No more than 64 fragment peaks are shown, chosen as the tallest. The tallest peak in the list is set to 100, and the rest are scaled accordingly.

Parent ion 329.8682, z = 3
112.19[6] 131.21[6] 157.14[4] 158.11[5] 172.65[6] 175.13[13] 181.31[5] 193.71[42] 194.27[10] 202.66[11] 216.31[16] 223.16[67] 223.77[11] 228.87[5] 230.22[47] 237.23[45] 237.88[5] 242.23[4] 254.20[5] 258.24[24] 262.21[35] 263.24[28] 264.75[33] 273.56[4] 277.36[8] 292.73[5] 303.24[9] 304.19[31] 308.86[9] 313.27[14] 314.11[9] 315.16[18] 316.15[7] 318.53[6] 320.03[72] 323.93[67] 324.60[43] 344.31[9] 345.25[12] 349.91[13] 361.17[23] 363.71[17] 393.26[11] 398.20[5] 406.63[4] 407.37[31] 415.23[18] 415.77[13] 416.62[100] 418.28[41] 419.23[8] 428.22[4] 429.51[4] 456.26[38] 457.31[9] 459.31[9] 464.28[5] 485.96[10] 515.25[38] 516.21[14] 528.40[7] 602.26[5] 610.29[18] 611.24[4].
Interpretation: [+229.1629]-RSPGVSR
ID confidence: confident
Other candidates: none in contention
Modifications: a TMT 6/10/11-plex tag on the N-terminus | Formula: C38[13C]4H75N14[15N]O12 | Error: +0.4 ppm | Intensity explained: 34% | Backbone bonds with an ion: 6 of 6 | Protein match: Large ribosomal subunit protein bL33c (rpl33, B1X3H9) | Position in protein: 25-31 | Observed mass: 986.583 Da | Order not shown by the fragments: none
Peak labels:
112.19[6] [?] 131.21[6] [?] 157.14[4] [y(1)-H2O] 158.11[5] [y(1)-NH3] 172.65[6] [?] 175.13[13] [y(1)] 181.31[5] [?] 193.71[42] [b(1)++] 194.27[10] [?] 202.66[11] [?] 216.31[16] [?] 223.16[67] [?] 223.77[11] [?] 228.87[5] [?] 230.22[47] [?] 237.23[45] [b(2)++] 237.88[5] [?] 242.23[4] [?] 254.20[5] [?] 258.24[24] [y(5)++] 262.21[35] [y(2)] 263.24[28] [?] 264.75[33] [?] 273.56[4] [?] 277.36[8] [?] 292.73[5] [?] 303.24[9] [?] 304.19[31] [?] 308.86[9] [?] 313.27[14] [?] 314.11[9] [?] 315.16[18] [?] 316.15[7] [?] 318.53[6] [?] 320.03[72] [?] 323.93[67] [p-H2O+++] 324.60[43] [?] 344.31[9] [?] 345.25[12] [?] 349.91[13] [?] 361.17[23] [y(3)] 363.71[17] [b(5)++] 393.26[11] [?] 398.20[5] [?] 406.63[4] [?] 407.37[31] [b(6)++] 415.23[18] [?] 415.77[13] [?] 416.62[100] [?] 418.28[41] [y(4)] 419.23[8] [y(4) 13C] 428.22[4] [?] 429.51[4] [?] 456.26[38] [?] 457.31[9] [?] 459.31[9] [?] 464.28[5] [?] 485.96[10] [?] 515.25[38] [y(5)] 516.21[14] [y(5) 13C] 528.40[7] [?] 602.26[5] [y(6)] 610.29[18] [?] 611.24[4] [?].

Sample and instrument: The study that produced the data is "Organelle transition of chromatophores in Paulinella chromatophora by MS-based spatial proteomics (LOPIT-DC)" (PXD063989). Sample organism: Paulinella chromatophora. Sample conditions: material: cells; channels: 10 differential centrifugation fractions plus whole cell lysate. enzyme=trypsin. MS/MS on Orbitrap Fusion Lumos, fragmentation by CID. Low-resolution MS/MS; allow 0.5 m/z on fragment masses.